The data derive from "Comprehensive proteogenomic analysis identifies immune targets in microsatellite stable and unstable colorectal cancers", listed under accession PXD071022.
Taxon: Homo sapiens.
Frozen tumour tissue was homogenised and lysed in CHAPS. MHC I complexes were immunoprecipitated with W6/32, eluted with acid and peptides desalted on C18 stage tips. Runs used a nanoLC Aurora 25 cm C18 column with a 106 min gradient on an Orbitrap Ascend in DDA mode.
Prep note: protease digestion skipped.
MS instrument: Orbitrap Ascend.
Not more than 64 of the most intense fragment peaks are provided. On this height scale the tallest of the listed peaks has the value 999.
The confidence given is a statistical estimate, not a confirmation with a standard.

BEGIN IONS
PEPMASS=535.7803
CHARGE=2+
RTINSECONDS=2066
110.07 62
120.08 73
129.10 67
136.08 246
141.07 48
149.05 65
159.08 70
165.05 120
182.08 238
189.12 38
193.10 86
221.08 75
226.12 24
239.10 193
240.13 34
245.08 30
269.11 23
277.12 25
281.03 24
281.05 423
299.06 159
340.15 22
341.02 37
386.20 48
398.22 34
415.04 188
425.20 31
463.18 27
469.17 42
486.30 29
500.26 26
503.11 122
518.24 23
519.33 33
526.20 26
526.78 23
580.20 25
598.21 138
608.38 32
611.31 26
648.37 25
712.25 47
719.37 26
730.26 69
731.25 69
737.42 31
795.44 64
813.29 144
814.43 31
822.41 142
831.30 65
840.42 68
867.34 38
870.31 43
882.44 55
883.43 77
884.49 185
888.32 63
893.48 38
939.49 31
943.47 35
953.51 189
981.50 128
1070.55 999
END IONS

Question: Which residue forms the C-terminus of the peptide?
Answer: Residue: alanine (A).

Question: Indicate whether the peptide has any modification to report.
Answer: No, nothing to report.

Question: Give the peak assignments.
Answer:
189.12 → y2
608.38 → y5
737.42 → y6
884.49 → y7
463.18 → b4
719.37 → b6
882.44 → b7
981.50 → b8
159.08 → a2
953.51 → a8
526.78 → precursor-H2O++
1070.55 → precursor
120.08 → Imm-F
136.08 → Imm-Y

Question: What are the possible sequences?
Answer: GEFEKKYVA
Confidence: 99%
Other contenders: none close

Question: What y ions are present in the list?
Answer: y2, y5, y6 and y7.

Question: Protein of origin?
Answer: GTP-binding nuclear protein Ran (RAN, P62826), residues 33 to 41.